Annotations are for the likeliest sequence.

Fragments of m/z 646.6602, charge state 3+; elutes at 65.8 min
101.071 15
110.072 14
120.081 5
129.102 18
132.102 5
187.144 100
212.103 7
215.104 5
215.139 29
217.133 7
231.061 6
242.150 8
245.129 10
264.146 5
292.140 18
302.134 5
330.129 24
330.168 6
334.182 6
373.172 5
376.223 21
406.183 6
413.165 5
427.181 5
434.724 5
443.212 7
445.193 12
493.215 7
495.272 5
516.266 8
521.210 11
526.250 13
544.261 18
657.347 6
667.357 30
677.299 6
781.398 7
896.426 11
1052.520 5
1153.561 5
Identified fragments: 101.07 (Q immonium), 110.07 (H immonium), 120.08 (F immonium), 132.10 (y1), 187.14 (a2), 212.10 (internal-NP), 215.10 (internal-DV), 215.14 (b2), 217.13 (internal-PF-CO), 231.06 (internal-DD), 242.15 (internal-IQ), 245.13 (internal-PF), 292.14 (internal-PGH), 330.13 (internal-DDV), 330.17 (b3), 334.18 (y6(2+)), 373.17 (internal-TGVD), 376.22 (y3), 406.18 (internal-NPGH), 427.18 (b4-H2O), 443.21 (internal-LDDV), 445.19 (b4), 495.27 (y4-H2O), 516.27 (a5), 526.25 (b5-H2O), 544.26 (b5), 657.35 (b6), 667.36 (y6), 781.40 (y7), 896.43 (y8), 1052.52 (y10), 1153.56 (y11)
Suggested sequence: TLDDVIQTGVDNPGHPFI
Conf.: 0.99
Alternatives: nothing close
Explained intensity: 87%
Backbone bonds with an ion: 12 of 17
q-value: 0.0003
From protein: creatine kinase (C7ASM1)
Observed mass: 1936.959 Da

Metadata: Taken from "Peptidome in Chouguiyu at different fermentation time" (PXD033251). Sample origin: Siniperca chuatsi. Sample conditions: material: fermented fish (Chouguiyu); treatment: spontaneous fermentation; time: 8 days fermentation; extract: peptide extract (0.01 M HCl, ethanol deproteinised). Measurement was carried out with no protease digestion. Acquired on Q Exactive HF with HCD.